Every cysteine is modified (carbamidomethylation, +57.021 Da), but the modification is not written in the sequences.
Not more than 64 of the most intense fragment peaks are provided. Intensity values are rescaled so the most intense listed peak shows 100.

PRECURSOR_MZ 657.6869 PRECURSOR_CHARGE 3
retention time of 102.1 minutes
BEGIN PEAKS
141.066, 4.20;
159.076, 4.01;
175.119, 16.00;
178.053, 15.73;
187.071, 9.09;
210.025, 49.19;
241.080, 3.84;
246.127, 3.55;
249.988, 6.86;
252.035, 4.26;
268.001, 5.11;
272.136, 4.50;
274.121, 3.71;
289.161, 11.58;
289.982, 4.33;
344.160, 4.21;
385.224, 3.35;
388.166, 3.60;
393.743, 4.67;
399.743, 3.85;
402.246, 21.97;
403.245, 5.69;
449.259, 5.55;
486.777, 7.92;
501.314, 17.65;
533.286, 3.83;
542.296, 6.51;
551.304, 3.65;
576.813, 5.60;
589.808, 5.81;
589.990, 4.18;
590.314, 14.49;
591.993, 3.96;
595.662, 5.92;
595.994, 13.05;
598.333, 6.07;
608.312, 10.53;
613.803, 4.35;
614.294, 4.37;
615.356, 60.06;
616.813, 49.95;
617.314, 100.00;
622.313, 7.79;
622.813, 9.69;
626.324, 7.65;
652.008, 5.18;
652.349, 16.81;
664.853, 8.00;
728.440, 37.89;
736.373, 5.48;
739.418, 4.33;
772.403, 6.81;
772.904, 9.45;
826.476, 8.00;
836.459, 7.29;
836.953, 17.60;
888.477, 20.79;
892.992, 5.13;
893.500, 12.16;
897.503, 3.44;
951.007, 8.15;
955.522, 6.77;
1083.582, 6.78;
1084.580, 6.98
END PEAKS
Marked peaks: 159.076 = a2; 175.119 = y1; 187.071 = b2; 272.136 = y2-NH3; 289.161 = y2; 385.224 = y3-NH3; 388.166 = internal CLN; 402.246 = y3; 501.314 = y4; 533.286 = b9-H2O++; 542.296 = b9++; 595.662 = y14+++; 598.333 = y5-NH3; 615.356 = y5; 622.313 = b10++; 622.813 = b10++ M+1; 652.008 = p-NH3+++; 728.440 = y6; 772.403 = y12++; 772.904 = y12++ M+1; 826.476 = b7; 836.459 = y13++; 888.477 = y7; 892.992 = y14++; 955.522 = b8; 1083.582 = b9; 1084.580 = b9 M+1
Best hit: ADLKRLEEQCLNVINR
ID confidence: 99%
Elemental formula: C82H143N27O27S
Precursor error: +1.1 ppm
Explained intensity: 42%
Bonds covered: 12 of 15
Observed mass: 1970.039 Da
Residues whose order the peaks leave open: A1-D2, R5-E7

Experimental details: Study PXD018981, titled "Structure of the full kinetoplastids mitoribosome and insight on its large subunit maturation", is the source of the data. The study covers Leishmania tarentolae and Trypanosoma cruzi cruzi. Digestion protease: trypsin. Run on Q Exactive.